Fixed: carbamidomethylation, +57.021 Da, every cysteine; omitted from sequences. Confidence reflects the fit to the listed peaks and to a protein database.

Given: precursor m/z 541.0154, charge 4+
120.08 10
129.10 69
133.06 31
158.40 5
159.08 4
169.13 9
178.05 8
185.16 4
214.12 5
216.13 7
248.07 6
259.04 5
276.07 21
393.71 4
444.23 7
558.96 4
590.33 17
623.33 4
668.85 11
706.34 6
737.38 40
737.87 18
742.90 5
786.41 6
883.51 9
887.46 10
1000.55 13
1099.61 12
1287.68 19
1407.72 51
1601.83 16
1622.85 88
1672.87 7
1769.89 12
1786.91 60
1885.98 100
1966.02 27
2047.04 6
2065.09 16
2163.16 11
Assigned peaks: y7 = 786.41, y7++ = 393.71, y8 +T = 887.46, y8++ = 444.23, y9 +L = 1000.55, y10 +V = 1099.61, y12 +GM = 1287.68, y14++ +GE = 737.38, y15 +K = 1601.83, y16 +A = 1672.87, y17 +N = 1786.91, y18 +V = 1885.98, b2 +DC = 276.07, y17-NH3 = 1769.89, a2 = 248.07, internal TG = 159.08, internal VN = 214.12
Peptide candidates: {"DCVNAKGEGMVLTGPKEAER": 0.99}
Modifications: only the fixed ones | Molecular formula: C88H149N27O32S2 | Calculated mass: 2160.0303 Da | Cleavages seen: 10 of 19 | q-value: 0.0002 | Source protein: DNA-directed RNA polymerase subunit beta' (rpoC, P0A8T8) | Taxon: Escherichia coli | Neutral mass: 2160.032 Da

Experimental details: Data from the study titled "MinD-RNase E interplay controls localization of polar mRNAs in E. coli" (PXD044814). The sample was taken from Escherichia coli. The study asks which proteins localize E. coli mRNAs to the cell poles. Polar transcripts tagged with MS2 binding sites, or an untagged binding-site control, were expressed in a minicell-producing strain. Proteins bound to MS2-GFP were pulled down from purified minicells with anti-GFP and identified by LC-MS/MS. Experimental condition: strain: chi1488 (minicell-producing); material: minicells (cell poles); extract: anti-GFP pull-down of MS2-GFP-bound RNA, on-bead tryptic digest. Peptides were generated by digestion with trypsin. Measured on Q Exactive Plus. The peak lists were processed by MaxQuant, which moves fragments of known charge to their 1+ m/z.